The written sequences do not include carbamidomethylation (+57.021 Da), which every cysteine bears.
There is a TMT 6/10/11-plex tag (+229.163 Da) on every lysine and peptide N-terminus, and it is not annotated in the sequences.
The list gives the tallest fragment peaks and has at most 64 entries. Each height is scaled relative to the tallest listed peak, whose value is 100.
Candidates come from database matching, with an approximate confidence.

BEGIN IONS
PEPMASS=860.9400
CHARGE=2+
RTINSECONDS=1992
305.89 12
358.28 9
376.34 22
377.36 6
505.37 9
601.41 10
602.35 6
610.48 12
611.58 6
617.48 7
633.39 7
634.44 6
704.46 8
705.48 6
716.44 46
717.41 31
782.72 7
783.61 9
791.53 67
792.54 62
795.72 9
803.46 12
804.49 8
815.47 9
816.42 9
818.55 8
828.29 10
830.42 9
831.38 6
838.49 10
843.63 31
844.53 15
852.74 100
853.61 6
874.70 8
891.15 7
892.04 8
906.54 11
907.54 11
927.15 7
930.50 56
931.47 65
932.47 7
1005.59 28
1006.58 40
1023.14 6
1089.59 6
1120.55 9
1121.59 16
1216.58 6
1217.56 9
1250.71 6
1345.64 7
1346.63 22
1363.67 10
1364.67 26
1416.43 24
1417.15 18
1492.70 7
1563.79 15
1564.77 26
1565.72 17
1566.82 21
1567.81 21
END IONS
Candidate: QNEDVDSAQEK
Certainty: near certain, 99%
Modifications: only the fixed ones; Formula: C65[13C]8H119N17[15N]2O28; Theoretical neutral mass: 1719.8681 Da; Intensity explained: 31%; Bond coverage: 9 of 10; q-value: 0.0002; Protein match: CCR4-NOT transcription complex subunit 8 (CNOT8, Q9UFF9); Stretches of unproven order: N2-E3
Peaks accounted for:
y(1) 376.34
y(2) 505.37
y(3) 633.39
y(4) 704.46
y(5) 791.53
y(6) 906.54
y(7) 1005.59
y(8) 1120.55
y(10) 1363.67
b(1) 358.28
b(3) 601.41
b(4) 716.44
b(5) 815.47
b(6) 930.50
b(9) 1216.58
b(10) 1345.64
y(10)-17 1346.63
y(1) 13C 377.36

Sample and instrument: The sample was prepared from Homo sapiens. The protein sample was treated with trypsin for digestion. The peptide ions were fragmented by CID; the mass spectrometer was Orbitrap Fusion Lumos. Fragment masses are of low resolution, good to about 0.5 m/z.